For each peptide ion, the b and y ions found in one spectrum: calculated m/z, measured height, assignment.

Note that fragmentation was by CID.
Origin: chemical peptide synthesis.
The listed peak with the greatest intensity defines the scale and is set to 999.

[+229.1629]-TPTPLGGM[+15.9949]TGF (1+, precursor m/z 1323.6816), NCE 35
528.212 10 y5+
529.318 220 b3+
585.234 20 y6+
739.455 290 b5+
795.371 500 y8+
796.477 200 b6+
853.498 190 b7+
896.418 30 y9+
993.471 999 y10+
1000.534 180 b8+
1101.581 170 b9+
1158.603 220 b10+

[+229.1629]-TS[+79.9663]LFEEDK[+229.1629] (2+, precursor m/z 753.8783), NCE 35
331.218 140 b1+
375.198 30 y4++
376.276 999 y1+
491.303 250 y2+
498.216 110 b2+
505.274 20 y6++
588.773 70 y7++
611.300 70 b3+
620.345 390 y3+
758.369 30 b4+
887.411 170 b5+
896.456 709 y5+
1009.540 679 y6+
1016.454 170 b6+
1131.481 500 b7+
1176.539 50 y7+

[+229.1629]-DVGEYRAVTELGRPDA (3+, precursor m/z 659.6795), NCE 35
302.135 30 y3+
444.266 30 b2+
501.287 50 b3+
510.769 10 b7++
515.257 20 y5+
560.303 190 b8++
610.827 10 b9++
628.341 70 y6+
630.330 999 b4+
674.354 390 y12++
675.349 709 b10++
731.891 30 b11++
738.876 10 y13++
757.384 20 y7+
760.401 60 b12++
767.386 30 y14++
793.393 30 b5+
816.921 110 y15++
838.452 20 b13++
858.432 70 y8+
957.500 30 y9+
1028.537 60 y10+

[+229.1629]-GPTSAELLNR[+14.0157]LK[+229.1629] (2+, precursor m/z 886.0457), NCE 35
287.192 130 b1+
376.276 320 y1+
384.244 30 b2+
485.292 80 b3+
489.360 260 y2+
500.347 110 y6++
564.869 40 y7++
572.324 230 b4+
600.387 30 y8++
641.869 210 b10++
643.361 260 b5+
659.477 150 y3+
694.427 30 y10++
698.411 240 b11++
742.954 470 y11++
772.404 999 b6+
773.519 470 y4+
998.572 300 b8+
999.688 629 y6+
1112.615 170 b9+
1128.730 280 y7+
1199.767 210 y8+
1282.732 130 b10+
1286.799 190 y9+
1387.847 50 y10+
1395.816 150 b11+
1484.900 340 y11+

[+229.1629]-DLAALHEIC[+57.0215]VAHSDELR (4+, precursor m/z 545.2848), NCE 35
175.119 40 y1+
288.203 470 y2+
345.197 70 b1+
362.838 20 y9+++
378.685 220 y6++
400.533 50 y10+++
414.204 70 y7++
417.246 150 y3+
425.753 290 b6++
443.547 40 y11+++
458.281 999 b2+
463.738 90 y8++
489.233 689 y12+++
490.274 529 b7++
520.612 270 b12+++
526.928 240 y13+++
529.318 400 b3+
532.273 240 y4+
549.622 30 b13+++
550.607 20 y14+++
574.286 70 y15+++
587.965 240 b14+++
600.355 799 b4+
611.981 150 y16+++
619.305 539 y5+
626.831 360 b9++
630.979 440 b15+++
664.817 509 y11++
668.673 90 b16+++
676.366 420 b10++
711.884 529 b11++
713.440 769 b5+
733.346 450 y12++
756.363 230 y6+
780.414 30 b12++
789.888 30 y13++
825.407 20 y14++
827.401 100 y7+
850.498 20 b6+
860.925 10 y15++
881.443 10 b14++
926.469 30 y8+
945.964 20 b15++
979.541 10 b7+
1086.500 10 y9+
1199.584 10 y10+

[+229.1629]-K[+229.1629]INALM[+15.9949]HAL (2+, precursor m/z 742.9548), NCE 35
340.198 62 y3+
443.300 16 b4++
487.233 31 y4+
499.842 62 b5++
573.359 172 b6++
587.428 47 b1+
600.317 16 y5+
641.889 609 b7++
671.354 16 y6+
677.407 999 b8++
700.512 47 b2+
814.555 31 b3+
885.592 47 b4+
898.482 16 y8+
998.676 125 b5+
1145.712 125 b6+

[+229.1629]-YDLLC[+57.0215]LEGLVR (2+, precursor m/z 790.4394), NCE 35
274.187 20 y2+
387.271 10 y3+
393.234 140 b1+
444.293 490 y4+
508.260 999 b2+
573.336 70 y5+
621.345 280 b3+
686.420 110 y6+
734.429 370 b4+
846.450 260 y7+
894.459 310 b5+
959.534 260 y8+
1007.543 160 b6+
1072.618 899 y9+
1136.586 450 b7+
1187.645 300 y10+
1193.607 240 b8+
1306.691 170 b9+
1405.760 130 b10+

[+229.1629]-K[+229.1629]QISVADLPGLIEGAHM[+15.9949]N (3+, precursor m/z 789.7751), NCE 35
280.096 13 y2+
358.247 40 b2++
414.789 40 b3++
417.155 54 y3+
458.305 108 b4++
507.839 135 b5++
527.753 81 y10++
543.358 149 b6++
545.214 81 y5+
587.428 13 b1+
600.871 999 b7++
657.413 540 b8++
674.256 54 y6+
705.940 95 b9++
715.487 40 b2+
734.450 216 b10++
770.377 13 y15++
790.992 81 b11++
828.571 13 b3+
847.534 189 b12++
900.424 13 y8+
912.056 122 b13++
940.567 149 b14++
957.446 40 y9+
976.085 310 b15++
1014.671 27 b5+
1044.615 54 b16++
1054.499 270 y10+
1085.708 13 b6+
1167.583 81 y11+
1200.735 67 b7+
1282.610 27 y12+
1313.819 135 b8+
1353.647 13 y13+

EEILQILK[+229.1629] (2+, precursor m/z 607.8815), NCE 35
259.092 40 b2+
365.755 30 y4++
372.177 110 b3+
376.276 739 y1+
422.297 40 y5++
478.839 70 y6++
485.261 120 b4+
489.360 999 y2+
543.360 40 y7++
602.444 270 y3+
613.319 20 b5+
726.403 390 b6+
730.502 300 y4+
839.487 250 b7+
843.586 120 y5+
956.671 20 y6+

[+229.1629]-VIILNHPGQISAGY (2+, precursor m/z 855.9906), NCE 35
329.239 90 b1+
397.172 20 y4+
442.323 110 b2+
465.227 10 y9++
508.826 10 b7++
510.256 20 y5+
537.337 70 b8++
555.407 190 b3+
601.366 649 b9++
635.333 50 y12++
638.314 20 y6+
657.908 739 b10++
668.491 160 b4+
701.424 260 b11++
736.943 340 b12++
765.454 519 b13++
782.534 430 b5+
792.389 749 y8+
919.593 999 b6+
929.448 50 y9+
1016.645 10 b7+
1043.490 50 y10+
1073.667 30 b8+
1156.575 60 y11+
1201.725 30 b9+
1269.659 50 y12+
1314.810 20 b10+
1382.743 70 y13+

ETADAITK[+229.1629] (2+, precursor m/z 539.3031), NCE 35
231.098 10 b2+
331.226 10 y4++
376.276 270 y1+
417.162 40 b4+
424.258 50 y6++
474.782 40 y7++
477.323 999 y2+
488.199 120 b5+
590.407 250 y3+
601.283 330 b6+
661.445 70 y4+
702.330 140 b7+
776.472 30 y5+
847.509 40 y6+

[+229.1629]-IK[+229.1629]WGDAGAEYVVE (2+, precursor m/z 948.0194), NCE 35
343.254 20 b1+
565.342 20 b6++
593.853 30 b7++
629.371 40 b8++
693.893 310 b9++
700.512 50 b2+
709.340 20 y6+
766.362 30 y7+
775.424 679 b10++
776.896 20 y12++
824.959 999 b11++
837.399 30 y8+
874.493 679 b12++
886.591 50 b3+
1009.447 10 y10+
1058.640 150 b5+
1129.677 20 b6+
1186.698 10 b7+
1257.736 20 b8+
1386.778 20 b9+
1549.842 10 b10+
1648.910 10 b11+

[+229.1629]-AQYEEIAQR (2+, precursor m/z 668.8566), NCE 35
301.207 191 b1+
303.178 29 y2+
374.215 73 y3+
429.266 220 b2+
487.299 617 y4+
518.757 15 y8++
592.329 147 b3+
616.341 735 y5+
721.372 441 b4+
745.384 118 y6+
850.414 999 b5+
908.447 220 y7+
963.498 411 b6+
1034.536 323 b7+
1036.506 235 y8+
1162.594 279 b8+